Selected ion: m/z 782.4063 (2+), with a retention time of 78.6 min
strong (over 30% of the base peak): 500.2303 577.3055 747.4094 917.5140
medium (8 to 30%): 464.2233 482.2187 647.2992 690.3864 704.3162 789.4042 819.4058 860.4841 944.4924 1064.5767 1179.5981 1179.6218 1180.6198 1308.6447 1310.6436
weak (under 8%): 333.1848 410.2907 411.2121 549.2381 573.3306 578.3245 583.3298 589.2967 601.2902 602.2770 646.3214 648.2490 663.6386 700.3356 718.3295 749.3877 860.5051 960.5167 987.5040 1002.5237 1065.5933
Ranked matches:
  VGVEDFGLGLLMASR (99%)
Precursor mass error: -9.3 ppm
Intensity explained: 68%
Bonds covered: 10 of 14
Specificity: one end was not made by the enzyme
Order taken from the database: V1-V3, A13-R15
Explained peaks: {"y3": 333.1848, "y4": 464.2233, "y5": 577.3055, "y6": 690.3864, "y7": 747.4094, "y8": 860.4841, "y9": 917.5140, "y10": 1064.5767, "y11": 1179.5981, "y12": 1308.6447, "b5": 500.2303, "b6": 647.2992, "b7": 704.3162, "b10": 987.5040, "b5-H2O": 482.2187}

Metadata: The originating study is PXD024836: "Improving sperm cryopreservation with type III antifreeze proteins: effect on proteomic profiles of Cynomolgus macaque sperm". The sample: organism: Macaca fascicularis; material: sperm. Digestion of the proteins employed trypsin. Analysis was carried out on timsTOF Pro.